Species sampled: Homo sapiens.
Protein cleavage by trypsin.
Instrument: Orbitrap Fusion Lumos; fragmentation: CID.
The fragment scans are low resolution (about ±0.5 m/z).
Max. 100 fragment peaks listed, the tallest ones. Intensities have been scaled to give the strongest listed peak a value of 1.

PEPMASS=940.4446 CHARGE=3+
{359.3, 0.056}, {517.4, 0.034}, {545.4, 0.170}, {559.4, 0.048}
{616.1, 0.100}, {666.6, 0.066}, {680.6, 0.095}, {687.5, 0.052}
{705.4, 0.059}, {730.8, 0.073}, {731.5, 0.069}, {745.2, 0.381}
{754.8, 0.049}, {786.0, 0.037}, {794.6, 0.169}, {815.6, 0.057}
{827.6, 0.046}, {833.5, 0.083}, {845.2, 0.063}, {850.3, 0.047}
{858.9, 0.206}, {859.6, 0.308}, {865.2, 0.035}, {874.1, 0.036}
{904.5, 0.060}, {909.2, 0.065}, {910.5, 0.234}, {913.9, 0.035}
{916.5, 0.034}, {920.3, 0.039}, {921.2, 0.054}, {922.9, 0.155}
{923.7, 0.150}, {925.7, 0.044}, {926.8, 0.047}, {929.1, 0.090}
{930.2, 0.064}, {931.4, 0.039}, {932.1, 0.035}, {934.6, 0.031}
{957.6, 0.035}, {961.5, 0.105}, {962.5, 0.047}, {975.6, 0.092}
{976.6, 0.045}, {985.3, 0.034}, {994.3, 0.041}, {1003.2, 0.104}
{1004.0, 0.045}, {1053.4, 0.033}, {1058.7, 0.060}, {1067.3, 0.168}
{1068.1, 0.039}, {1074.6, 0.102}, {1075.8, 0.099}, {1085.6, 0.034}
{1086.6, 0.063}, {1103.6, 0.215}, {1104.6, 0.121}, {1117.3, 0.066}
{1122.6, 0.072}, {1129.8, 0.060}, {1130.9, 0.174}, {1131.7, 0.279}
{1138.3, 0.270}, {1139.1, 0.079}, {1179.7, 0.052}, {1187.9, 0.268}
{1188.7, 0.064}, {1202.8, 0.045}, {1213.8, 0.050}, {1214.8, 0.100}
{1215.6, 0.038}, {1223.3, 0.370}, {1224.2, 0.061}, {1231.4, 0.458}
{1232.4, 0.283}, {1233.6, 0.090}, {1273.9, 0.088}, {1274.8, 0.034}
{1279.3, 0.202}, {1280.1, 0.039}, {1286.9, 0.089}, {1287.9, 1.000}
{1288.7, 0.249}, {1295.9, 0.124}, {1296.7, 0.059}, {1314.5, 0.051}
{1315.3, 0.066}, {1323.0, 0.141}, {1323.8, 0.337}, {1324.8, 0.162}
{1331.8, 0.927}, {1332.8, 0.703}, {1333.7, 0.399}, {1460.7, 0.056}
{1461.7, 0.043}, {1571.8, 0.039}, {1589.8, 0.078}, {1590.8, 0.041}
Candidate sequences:
1. [TMT6plex]-EGEC[Carbamidomethyl]QQLREEVEQC[Carbamidomethyl]QQLAEAR: 99%
PTMs: a TMT 6/10/11-plex tag on the N-terminus, carbamidomethylation on C4 and carbamidomethylation on C14
Chemical formula: C110[13C]4H188N35[15N]O43S2
Calculated mass: 2818.3177 Da
Explained intensity: 56%
Cleavages seen: 19 of 20
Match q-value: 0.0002
Protein: FYVE and coiled-coil domain-containing protein 1 (FYCO1, Q9BQS8)
Residues: 706-726
Taxon: Homo sapiens
Precursor neutral mass: 2818.312 Da
Residues the ladder does not order: G2-E3
Fragment annotation:
mz,ion
359.3,b1+
517.4,a3+
545.4,b3+
559.4,y5+
616.1,b8++
666.6,y11++
680.6,b9++
705.4,b4+
745.2,b10++
794.6,b11++
833.5,b5+
858.9,b12++
922.9,b13++
961.5,b6+
962.5,b6+ isotope
975.6,y8+
976.6,y8+ isotope
1003.2,b14++
1067.3,b15++
1074.6,b7+
1085.6,y9-H2O+
1103.6,y9+
1104.6,y9+ isotope
1130.9,b16++
1138.3,y18++
1187.9,b17++
1223.3,b18++
1231.4,y20++
1287.9,b19++
1323.0,b20++
1331.8,y11+
1332.8,y11+ isotope
1460.7,y12+
1461.7,y12+ isotope
1589.8,y13+
1590.8,y13+ isotope